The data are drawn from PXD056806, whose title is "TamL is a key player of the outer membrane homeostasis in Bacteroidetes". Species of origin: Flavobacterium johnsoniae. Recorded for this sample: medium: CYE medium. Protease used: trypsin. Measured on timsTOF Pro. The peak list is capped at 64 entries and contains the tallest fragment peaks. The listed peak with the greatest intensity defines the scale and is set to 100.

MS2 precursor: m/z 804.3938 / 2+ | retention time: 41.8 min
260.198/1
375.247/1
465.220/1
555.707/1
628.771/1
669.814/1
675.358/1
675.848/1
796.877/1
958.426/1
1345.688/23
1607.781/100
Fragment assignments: 260.198 is y2, 1345.688 is y12, 958.426 is b8, 1607.781 is p
Peptide candidates:
1) FDPERANQFEGGIK, 60%
2) another sequence or form, 40%